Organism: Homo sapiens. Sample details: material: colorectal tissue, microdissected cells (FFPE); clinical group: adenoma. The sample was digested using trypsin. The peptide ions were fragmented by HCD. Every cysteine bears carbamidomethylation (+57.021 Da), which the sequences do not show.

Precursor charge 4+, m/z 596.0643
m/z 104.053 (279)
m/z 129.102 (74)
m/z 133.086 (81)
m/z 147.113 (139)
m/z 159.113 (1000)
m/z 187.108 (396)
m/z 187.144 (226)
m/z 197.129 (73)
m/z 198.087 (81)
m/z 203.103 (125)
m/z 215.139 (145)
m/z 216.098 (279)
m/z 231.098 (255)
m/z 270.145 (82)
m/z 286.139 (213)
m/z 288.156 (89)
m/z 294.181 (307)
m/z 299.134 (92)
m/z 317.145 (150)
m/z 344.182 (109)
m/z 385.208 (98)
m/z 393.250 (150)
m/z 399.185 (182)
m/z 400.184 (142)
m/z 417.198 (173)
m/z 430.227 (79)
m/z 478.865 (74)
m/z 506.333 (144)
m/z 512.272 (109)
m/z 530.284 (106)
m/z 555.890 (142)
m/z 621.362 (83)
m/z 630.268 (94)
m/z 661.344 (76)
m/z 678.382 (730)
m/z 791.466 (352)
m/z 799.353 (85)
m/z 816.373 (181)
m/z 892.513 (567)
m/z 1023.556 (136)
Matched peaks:
m/z 147.113: y1
m/z 294.181: y2
m/z 393.250: y3
m/z 197.129: y3++
m/z 506.333: y4
m/z 621.362: y5
m/z 678.382: y6
m/z 791.466: y7
m/z 892.513: y8
m/z 1023.556: y9
m/z 187.108: b2
m/z 288.156: b3
m/z 417.198: b4
m/z 530.284: b5
m/z 816.373: b8
m/z 129.102: y1-H2O
m/z 270.145: b3-H2O
m/z 399.185: b4-H2O
m/z 799.353: b8-NH3
m/z 159.113: a2
m/z 187.144: IT-CO internal
m/z 198.087: TN-H2O internal
m/z 203.103: TE-CO internal
m/z 215.139: IT internal
m/z 216.098: TN internal
m/z 231.098: TE internal
m/z 286.139: GDI internal
m/z 299.134: TNT-H2O internal
m/z 317.145: TNT internal
m/z 344.182: TEL internal
m/z 385.208: GDIV internal
m/z 400.184: LNGD internal
m/z 430.227: ITNT internal
m/z 104.053: imm M
Interpretation: SVTELNGDIITNTMTLGDIVFK - high
Chemical formula: C104H173N25O36S | Error: +3.6 ppm | Protein's organism: Homo sapiens | Neutral mass: 2380.228 Da | Order not shown by the fragments: S1-V2, N6-D8, I9-T13